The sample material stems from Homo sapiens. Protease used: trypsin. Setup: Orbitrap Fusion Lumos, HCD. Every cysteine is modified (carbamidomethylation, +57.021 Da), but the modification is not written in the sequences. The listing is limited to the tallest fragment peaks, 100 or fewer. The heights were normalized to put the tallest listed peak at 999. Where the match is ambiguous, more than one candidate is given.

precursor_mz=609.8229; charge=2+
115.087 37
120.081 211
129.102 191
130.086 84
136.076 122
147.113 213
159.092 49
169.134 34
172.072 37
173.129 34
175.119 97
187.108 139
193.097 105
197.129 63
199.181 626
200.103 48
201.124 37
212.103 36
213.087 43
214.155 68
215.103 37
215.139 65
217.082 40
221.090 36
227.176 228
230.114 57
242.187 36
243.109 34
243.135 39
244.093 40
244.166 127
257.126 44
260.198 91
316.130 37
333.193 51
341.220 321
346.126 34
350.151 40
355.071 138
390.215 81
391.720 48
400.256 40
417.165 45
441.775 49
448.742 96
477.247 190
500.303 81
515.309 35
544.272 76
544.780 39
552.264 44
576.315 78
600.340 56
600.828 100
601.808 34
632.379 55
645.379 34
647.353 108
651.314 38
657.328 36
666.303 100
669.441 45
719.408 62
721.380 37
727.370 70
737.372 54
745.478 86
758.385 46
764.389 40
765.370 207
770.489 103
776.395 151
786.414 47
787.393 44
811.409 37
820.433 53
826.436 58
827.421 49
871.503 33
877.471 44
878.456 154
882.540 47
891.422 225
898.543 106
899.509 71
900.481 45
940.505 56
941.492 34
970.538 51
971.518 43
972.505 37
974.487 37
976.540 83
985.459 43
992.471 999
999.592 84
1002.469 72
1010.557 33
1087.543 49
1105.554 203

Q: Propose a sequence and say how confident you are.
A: ILTDEAVSGWK (0.99)

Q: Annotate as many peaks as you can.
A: 147.113: y1, 333.193: y2, 390.215: y3, 477.247: y4, 576.315: y5, 647.353: y6, 776.395: y7, 891.422: y8, 992.471: y9, 1105.554: y10, 227.176: b2, 129.102: y1-H2O, 130.086: y1-NH3, 758.385: y7-H2O, 1087.543: y10-H2O, 544.272: y10-H2O^2, 199.181: a2, 187.108: int(VS), 197.129: int(LT-H2O), 215.139: int(LT), 217.082: int(TD), 346.126: int(TDE), 417.165: int(TDEA), 159.092: imm. W

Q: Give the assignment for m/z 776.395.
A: m/z 776.395, ion y7, the last 7 residues (EAVSGWK), charge 1+.

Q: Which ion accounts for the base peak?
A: The annotation at m/z 992.471 is y9, which stands for the last 9 residues (TDEAVSGWK), charge 1+.

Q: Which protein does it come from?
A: Ubiquitin carboxyl-terminal hydrolase 9X (USP9X, Q93008), residues 131 to 141.

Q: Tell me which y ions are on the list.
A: y1, y2, y3, y4, y5, y6, y7, y8, y9 and y10.